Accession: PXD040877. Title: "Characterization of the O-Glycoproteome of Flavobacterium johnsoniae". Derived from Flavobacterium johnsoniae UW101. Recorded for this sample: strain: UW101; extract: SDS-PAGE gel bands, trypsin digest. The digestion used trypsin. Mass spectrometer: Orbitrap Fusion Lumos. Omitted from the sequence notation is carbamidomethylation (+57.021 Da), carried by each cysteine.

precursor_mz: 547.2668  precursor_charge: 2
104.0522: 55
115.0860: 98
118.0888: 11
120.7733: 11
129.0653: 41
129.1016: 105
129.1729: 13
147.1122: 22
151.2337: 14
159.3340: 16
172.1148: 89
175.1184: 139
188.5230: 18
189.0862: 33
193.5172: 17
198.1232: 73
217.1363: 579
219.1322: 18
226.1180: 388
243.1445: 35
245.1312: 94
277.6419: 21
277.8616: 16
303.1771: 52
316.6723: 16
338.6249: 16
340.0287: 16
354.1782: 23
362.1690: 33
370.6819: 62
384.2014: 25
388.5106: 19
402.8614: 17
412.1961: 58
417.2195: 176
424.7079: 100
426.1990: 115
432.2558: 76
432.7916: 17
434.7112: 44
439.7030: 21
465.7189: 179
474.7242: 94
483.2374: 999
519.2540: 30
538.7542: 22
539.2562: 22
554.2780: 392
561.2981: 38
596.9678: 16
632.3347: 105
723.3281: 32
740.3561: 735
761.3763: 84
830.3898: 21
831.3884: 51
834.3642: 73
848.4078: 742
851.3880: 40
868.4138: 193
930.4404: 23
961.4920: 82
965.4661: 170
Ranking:
- GAPQWHNQR 99%
PTMs: none
Precursor mass error: -2.1 ppm
Share of listed intensity explained: 57%
Organism: Flavobacterium johnsoniae
Precursor neutral mass: 1092.519 Da
Termini: one end was not made by the enzyme
Order not shown by the fragments: G1-A2
Ion assignments:
y7²⁺	483.2374
y5	740.3561
y4	554.2780
b3	226.1180
y6	868.4138
y3	417.2195
y7	965.4661
y1	175.1184
y6-NH3²⁺	426.1990
y7-NH3²⁺	474.7242
a3	198.1232
y5²⁺	370.6819
PQW internal	412.1961
y2	303.1771
y6²⁺	434.7112
b2	129.0653
y6-NH3	851.3880
y5-NH3²⁺	362.1690
y5-NH3	723.3281
b4	354.1782
p-NH3²⁺ 13C	539.2562
p-NH3²⁺	538.7542
y4²⁺	277.6419